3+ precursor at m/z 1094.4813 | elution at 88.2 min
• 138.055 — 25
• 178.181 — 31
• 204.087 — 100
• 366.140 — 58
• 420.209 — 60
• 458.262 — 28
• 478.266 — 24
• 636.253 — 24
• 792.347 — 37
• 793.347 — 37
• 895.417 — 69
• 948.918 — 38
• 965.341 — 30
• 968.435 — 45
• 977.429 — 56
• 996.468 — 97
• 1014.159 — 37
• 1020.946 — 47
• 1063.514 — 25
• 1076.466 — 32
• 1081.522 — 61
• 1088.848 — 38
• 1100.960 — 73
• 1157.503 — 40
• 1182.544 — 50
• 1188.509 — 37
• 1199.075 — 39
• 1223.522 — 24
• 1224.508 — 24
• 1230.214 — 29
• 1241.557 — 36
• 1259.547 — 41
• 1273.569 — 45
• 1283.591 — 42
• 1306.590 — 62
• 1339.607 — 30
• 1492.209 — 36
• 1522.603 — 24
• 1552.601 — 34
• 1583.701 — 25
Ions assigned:
  420.209 y4
  792.347 y15++
  895.417 y9
  948.918 y18++
  968.435 b9
  977.429 y19++
  996.468 y10
  1020.946 y20++
  1063.514 b10-H2O
  1081.522 b10
  1100.960 y21++
  1157.503 y22++
  1182.544 y11
  1241.557 b11
  1283.591 y12
  1583.701 y15
Candidate: VFDAGDYSLLC[+57.0215]SGPSEN[+0.9840]GQTWTGGDFVSADK
ID confidence: fair, 75%
Next best: VFDAGDYSLLC[+57.0215]SGPSENGQ[+0.9840]TWTGGDFVSADK [speculative, 15%]
The doubt is over which residue is modified.

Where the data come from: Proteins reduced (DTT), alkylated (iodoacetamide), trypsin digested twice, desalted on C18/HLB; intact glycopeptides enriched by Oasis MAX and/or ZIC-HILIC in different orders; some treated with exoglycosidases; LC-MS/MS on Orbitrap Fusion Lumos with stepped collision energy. Recorded for this sample: organism: Mus musculus; material: brain; treatment: sialidase. Peptides were generated by digestion with trypsin. Fragment spectra were generated by HCD and measured on Orbitrap Fusion Lumos.